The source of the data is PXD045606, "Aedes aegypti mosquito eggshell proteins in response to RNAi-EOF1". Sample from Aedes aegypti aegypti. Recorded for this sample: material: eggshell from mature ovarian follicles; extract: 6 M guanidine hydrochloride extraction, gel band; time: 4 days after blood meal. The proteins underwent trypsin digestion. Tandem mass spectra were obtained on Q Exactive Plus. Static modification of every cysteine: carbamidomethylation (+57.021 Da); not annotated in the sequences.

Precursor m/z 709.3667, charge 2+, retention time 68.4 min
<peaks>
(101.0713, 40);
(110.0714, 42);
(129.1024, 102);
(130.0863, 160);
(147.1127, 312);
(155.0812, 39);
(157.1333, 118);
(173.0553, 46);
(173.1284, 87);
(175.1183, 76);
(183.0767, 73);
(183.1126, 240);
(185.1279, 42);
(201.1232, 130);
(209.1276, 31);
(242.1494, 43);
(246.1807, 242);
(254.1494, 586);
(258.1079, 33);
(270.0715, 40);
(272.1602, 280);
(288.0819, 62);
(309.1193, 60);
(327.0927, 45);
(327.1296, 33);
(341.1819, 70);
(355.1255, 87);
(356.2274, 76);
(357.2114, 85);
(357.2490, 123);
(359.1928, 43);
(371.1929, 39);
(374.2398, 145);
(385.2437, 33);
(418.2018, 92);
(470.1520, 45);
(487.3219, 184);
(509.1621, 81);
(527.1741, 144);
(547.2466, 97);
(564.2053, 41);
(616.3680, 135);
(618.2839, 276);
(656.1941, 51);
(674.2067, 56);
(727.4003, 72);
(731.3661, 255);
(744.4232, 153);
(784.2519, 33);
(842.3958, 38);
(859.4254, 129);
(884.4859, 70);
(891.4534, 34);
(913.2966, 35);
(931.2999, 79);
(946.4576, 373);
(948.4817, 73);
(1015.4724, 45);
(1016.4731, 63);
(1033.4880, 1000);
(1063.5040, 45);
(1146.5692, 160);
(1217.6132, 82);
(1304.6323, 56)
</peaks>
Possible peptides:
#1 LSAISSQLAENER (confidence 99%)
Elemental formula: C58H100N18O23; Calculated mass: 1416.7209 Da; Error: -1.4 ppm; Matched intensity: 58%; Cleavages seen: 11 of 12; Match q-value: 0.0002; Protein match: AAEL001401-PA (AaeL_AAEL001401, A0A1S4EYN3); Measured neutral mass: 1416.719 Da; Order not fixed by the main ion series: N11-E12
Marked peaks: Q immonium = 101.0713, internal AI-CO = 157.1333, a2 = 173.1284, y1 = 175.1183, b2-H2O = 183.1126, internal AI = 185.1279, b2 = 201.1232, internal QL = 242.1494, b3-H2O = 254.1494, b3 = 272.1602, a4 = 357.2490, internal SAIS = 359.1928, b4 = 385.2437, y3 = 418.2018, y4 = 547.2466, y5 = 618.2839, y6 = 731.3661, y7-NH3 = 842.3958, y7 = 859.4254, y8 = 946.4576, y9-H2O = 1015.4724, y9 = 1033.4880, y10 = 1146.5692, y11 = 1217.6132, y12 = 1304.6323